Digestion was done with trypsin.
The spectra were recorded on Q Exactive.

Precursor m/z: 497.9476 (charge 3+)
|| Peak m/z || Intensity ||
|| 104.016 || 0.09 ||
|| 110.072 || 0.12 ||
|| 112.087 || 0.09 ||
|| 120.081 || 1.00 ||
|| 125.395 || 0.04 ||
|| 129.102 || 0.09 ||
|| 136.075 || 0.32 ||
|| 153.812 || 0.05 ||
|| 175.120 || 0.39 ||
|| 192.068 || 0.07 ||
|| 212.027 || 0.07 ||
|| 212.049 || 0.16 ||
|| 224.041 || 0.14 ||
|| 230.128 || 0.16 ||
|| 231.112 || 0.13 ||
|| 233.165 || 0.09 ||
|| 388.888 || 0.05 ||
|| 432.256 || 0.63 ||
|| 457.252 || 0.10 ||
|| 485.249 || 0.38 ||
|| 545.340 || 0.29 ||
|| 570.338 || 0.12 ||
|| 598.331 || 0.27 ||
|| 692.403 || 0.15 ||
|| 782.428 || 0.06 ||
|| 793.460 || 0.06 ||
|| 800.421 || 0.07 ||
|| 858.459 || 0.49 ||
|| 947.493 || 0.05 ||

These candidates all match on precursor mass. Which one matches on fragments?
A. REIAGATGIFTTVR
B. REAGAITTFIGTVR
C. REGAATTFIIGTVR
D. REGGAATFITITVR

B fits best. Match counts for b and y ions: 3 for A, 9 for B, 5 for C and 1 for D.

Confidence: 0.99
Fragment matches:
imm F 120.08
y4 432.26
y1 175.12
b5 485.25
y5 545.34
b6 598.33
y6 692.40
a6 570.34
a5 457.25
imm R-NH3 112.09
b8 800.42
b8-H2O 782.43
y7 793.46
b9 947.49